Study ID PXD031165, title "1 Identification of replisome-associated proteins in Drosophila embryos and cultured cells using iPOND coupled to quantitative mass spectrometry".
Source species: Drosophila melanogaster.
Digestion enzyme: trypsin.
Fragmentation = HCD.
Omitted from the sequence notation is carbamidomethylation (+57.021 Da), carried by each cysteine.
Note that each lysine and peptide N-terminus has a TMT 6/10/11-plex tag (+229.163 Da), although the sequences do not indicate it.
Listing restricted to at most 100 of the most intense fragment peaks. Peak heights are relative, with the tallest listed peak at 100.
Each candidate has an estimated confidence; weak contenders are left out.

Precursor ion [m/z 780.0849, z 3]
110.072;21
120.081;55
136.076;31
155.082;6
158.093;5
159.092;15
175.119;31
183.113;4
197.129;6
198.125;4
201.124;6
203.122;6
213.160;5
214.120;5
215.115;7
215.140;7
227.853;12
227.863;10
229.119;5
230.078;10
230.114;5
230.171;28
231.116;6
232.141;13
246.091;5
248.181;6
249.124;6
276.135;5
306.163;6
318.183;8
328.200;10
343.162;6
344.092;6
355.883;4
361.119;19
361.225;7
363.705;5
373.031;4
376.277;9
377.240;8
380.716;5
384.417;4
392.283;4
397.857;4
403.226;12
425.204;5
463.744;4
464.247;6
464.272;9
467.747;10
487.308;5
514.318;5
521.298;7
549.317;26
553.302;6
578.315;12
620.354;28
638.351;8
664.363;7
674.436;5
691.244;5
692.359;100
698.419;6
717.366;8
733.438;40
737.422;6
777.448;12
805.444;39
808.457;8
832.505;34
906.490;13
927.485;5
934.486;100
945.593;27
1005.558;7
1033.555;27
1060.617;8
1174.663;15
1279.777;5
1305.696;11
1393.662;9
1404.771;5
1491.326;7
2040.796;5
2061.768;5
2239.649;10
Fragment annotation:
mz,ion
120.081,imm. F
158.093,y1-NH3
175.119,y1
201.124,EV-CO internal
203.122,VM-CO internal
213.160,LV internal
215.115,y2-NH3
229.119,EV internal
230.078,ND internal
230.171,tag ion
231.116,VM internal
232.141,y2
246.091,MN internal
276.135,AGF internal
318.183,GFL internal
328.200,y3-NH3
343.162,NDL internal
361.119,MND internal
377.240,b1
464.272,b2
521.298,b3
549.317,y5
578.315,b4
620.354,y6
664.363,a5
692.359,b5
733.438,y7
777.448,a6
805.444,b6
832.505,y8
906.490,a7
934.486,b7
945.593,y9
1005.558,a8
1033.555,b8
1060.617,y10
1174.663,y11
1305.696,y12
1393.662,b11
1404.771,y13
Candidate peptides:
1. FSGGNLEVMNDLVLAGFLGR [firm, 99%]
Bonds covered: 17 of 19
Source protein: Trifunctional enzyme subunit alpha, mitochondrial (Mtpalpha, Q9V397)
Location: 623-642
Organism: Drosophila melanogaster
Stretches of unproven order: G16-L18